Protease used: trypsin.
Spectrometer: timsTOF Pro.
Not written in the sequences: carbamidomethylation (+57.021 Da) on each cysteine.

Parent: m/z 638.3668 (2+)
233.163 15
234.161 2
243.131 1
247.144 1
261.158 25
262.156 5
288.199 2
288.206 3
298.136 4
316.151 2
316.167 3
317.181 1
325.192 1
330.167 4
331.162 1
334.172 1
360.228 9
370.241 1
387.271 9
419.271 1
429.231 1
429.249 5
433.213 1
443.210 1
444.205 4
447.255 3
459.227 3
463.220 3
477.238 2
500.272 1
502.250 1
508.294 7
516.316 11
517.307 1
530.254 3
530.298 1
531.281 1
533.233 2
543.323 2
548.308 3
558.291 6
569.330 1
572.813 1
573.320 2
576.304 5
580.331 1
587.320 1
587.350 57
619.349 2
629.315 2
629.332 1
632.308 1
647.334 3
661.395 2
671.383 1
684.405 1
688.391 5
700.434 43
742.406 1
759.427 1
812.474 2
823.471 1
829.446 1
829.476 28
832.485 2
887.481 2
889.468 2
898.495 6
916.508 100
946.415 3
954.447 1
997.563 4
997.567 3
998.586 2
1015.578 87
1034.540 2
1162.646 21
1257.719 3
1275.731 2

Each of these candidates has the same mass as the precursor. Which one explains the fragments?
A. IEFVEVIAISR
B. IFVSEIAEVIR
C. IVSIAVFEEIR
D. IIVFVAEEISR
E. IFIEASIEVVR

Best fit: B
b and y ions matched to peaks: 4 for A, 15 for B, 2 for C, 2 for D and 4 for E.

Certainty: secure, 99%
What each peak is: y8 at 916.508 | y9 at 1015.578 | y5 at 587.350 | y6 at 700.434 | y7 at 829.476 | b2 at 261.158 | y10 at 1162.646 | a2 at 233.163 | y4 at 516.316 | b3 at 360.228 | y3 at 387.271 | y9^2 at 508.294 | y8-18 at 898.495 | b5-18 at 558.291 | b4-18 at 429.249 | b5 at 576.304 | SEI internal at 330.167 | b4 at 447.255 | FVSE internal at 463.220 | a5 at 548.308 | y9-18 at 997.567 | y2 at 288.206 | VSE internal at 316.151 | precursor at 1275.731 | b8 at 889.468 | VSEI internal at 429.231 | b7-18 at 742.406 | FV internal at 247.144 | y3-17 at 370.241